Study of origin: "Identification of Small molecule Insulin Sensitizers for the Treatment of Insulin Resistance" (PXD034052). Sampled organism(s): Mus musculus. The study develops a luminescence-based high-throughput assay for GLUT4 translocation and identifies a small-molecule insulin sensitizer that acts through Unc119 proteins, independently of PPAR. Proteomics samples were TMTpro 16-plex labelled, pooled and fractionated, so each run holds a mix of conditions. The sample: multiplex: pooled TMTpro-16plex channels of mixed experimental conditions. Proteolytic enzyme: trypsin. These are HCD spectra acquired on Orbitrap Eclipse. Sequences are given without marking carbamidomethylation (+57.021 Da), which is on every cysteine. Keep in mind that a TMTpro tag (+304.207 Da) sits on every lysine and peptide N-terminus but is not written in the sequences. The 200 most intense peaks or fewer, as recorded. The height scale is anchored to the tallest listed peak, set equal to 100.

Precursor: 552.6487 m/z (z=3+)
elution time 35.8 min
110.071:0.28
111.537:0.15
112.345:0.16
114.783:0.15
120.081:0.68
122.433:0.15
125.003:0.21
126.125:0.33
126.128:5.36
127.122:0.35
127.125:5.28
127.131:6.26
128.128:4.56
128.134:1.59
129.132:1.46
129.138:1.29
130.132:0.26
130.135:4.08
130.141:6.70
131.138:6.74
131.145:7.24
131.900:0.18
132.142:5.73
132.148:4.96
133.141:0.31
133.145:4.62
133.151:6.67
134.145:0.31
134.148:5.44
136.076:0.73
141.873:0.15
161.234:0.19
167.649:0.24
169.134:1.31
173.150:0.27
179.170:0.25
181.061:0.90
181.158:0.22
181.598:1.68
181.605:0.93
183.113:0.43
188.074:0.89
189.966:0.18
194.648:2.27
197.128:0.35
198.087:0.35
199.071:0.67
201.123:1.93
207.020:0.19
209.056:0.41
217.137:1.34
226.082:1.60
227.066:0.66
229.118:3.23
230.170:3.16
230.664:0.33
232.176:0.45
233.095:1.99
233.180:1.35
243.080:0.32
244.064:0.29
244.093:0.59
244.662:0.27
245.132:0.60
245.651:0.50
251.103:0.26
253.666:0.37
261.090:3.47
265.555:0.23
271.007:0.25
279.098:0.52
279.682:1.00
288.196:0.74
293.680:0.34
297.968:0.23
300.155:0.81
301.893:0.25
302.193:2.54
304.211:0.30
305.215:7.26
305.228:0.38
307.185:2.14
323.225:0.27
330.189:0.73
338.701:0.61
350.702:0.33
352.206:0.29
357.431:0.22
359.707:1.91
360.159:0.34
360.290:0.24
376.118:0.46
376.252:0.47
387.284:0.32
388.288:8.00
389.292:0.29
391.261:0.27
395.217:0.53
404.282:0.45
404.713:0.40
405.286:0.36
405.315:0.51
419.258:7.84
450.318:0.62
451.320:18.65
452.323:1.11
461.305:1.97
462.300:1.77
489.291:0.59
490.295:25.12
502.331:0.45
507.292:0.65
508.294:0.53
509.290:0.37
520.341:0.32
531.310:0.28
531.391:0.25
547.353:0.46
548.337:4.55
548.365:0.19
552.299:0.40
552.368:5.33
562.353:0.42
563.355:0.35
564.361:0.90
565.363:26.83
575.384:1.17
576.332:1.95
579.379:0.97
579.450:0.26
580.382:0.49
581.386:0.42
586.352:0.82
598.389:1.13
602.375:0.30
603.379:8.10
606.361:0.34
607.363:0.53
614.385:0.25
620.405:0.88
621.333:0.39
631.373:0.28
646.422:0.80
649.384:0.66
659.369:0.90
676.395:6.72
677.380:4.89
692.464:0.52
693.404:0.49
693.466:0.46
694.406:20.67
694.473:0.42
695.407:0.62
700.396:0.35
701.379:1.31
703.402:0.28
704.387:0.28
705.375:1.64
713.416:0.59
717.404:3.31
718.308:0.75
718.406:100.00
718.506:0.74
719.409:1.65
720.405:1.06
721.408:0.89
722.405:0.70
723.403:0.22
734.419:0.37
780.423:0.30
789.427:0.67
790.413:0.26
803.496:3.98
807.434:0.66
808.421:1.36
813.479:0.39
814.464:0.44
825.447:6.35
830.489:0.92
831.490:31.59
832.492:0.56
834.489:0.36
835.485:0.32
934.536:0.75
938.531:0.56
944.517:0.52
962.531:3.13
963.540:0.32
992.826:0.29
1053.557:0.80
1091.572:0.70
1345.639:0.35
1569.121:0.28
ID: NALDLMENK
P(correct): 0.99
Modifications: only the fixed ones
Chemical formula: C59[13C]14H124N14[15N]4O22S
Calculated monoisotopic mass: 1654.9209 Da
Precursor mass error: +2.0 ppm
Precursor neutral mass: 1654.924 Da
Residues the ladder does not order: none
Ion assignments: 126.125 = tag reporter; 126.128 = tag reporter; 127.122 = tag reporter; 127.125 = tag reporter; 127.131 = tag reporter; 128.128 = tag reporter; 128.134 = tag reporter; 129.132 = tag reporter; 129.138 = tag reporter; 130.132 = tag reporter; 130.135 = tag reporter; 130.141 = tag reporter; 131.138 = tag reporter; 131.145 = tag reporter; 132.142 = tag reporter; 132.148 = tag reporter; 133.141 = tag reporter; 133.145 = tag reporter; 133.151 = tag reporter; 134.145 = tag reporter; 134.148 = tag reporter; 201.123 = internal LD-CO; 217.137 = internal LM-CO; 226.082 = internal EN-H2O; 229.118 = internal LD; 233.095 = internal ME-CO; 243.080 = internal ME-H2O; 244.093 = internal EN; 245.132 = internal LM; 261.090 = internal ME; 300.155 = internal ALD; 305.215 = tag ion; 338.701 = y3-H2O²⁺; 360.159 = internal DLM; 391.261 = a1; 404.713 = y4-NH3²⁺; 419.258 = b1; 451.320 = y1; 452.323 = y1 iso1; 462.300 = a2; 490.295 = b2; 547.353 = y2-H2O; 548.337 = y2-NH3; 565.363 = y2; 575.384 = a3; 586.352 = b3-NH3; 603.379 = b3; 676.395 = y3-H2O; 677.380 = y3-NH3; 694.406 = y3; 695.407 = y3 iso1; 700.396 = b4-H2O; 701.379 = b4-NH3; 718.406 = b4; 719.409 = b4 iso1; 803.496 = a5; 807.434 = y4-H2O; 808.421 = y4-NH3; 813.479 = b5-H2O; 814.464 = b5-NH3; 825.447 = y4; 831.490 = b5; 832.492 = b5 iso1; 934.536 = a6; 938.531 = y5; 944.517 = b6-H2O; 962.531 = b6; 963.540 = b6 iso1; 1053.557 = y6; 1091.572 = b7